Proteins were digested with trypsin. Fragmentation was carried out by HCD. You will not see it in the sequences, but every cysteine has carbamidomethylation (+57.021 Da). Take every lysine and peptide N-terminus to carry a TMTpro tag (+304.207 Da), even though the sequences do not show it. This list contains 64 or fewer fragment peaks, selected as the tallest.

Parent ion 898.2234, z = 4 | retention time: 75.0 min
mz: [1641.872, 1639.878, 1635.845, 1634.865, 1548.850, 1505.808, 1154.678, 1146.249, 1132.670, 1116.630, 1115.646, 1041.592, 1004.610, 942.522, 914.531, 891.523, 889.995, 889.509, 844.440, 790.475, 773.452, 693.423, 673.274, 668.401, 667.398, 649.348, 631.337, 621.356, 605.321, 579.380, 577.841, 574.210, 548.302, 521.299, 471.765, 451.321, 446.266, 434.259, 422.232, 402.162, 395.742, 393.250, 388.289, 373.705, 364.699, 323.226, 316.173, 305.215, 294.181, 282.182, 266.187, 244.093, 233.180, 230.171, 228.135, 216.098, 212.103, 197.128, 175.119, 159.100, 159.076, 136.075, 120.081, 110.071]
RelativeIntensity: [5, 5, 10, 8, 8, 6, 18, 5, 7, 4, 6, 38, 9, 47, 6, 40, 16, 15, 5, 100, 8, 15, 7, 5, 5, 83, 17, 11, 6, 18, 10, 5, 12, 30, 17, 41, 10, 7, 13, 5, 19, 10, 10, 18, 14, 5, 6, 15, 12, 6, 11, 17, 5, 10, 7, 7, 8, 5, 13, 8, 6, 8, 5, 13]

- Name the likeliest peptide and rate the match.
  ENTPPVVISADQMVNEDSQVQITPNQK (confident, 99%)

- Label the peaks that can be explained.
  m/z 159.076: int. SA
m/z 197.128: int. PV
m/z 212.103: int. PN
m/z 216.098: int. NT
m/z 228.135: int. QV
m/z 244.093: int. DQ
m/z 294.181: int. PPV
m/z 305.215: cleaved tag
m/z 393.250: int. PPVV
m/z 395.742: y4 2+
m/z 402.162: int. SADQ
m/z 434.259: b1
m/z 446.266: y5 2+
m/z 451.321: y1
m/z 548.302: b2
m/z 579.380: y2
m/z 621.356: a3
m/z 631.337: b3-H2O
m/z 649.348: b3
m/z 693.423: y3
m/z 773.452: y4-NH3
m/z 790.475: y4
m/z 891.523: y5
m/z 914.531: a6
m/z 942.522: b6
m/z 1004.610: y6
m/z 1041.592: b7
m/z 1115.646: y7-NH3
m/z 1132.670: y7
m/z 1154.678: b8

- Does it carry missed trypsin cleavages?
  Zero missed sites.

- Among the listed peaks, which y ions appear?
  y1, y2, y3, y4, y5, y6 and y7.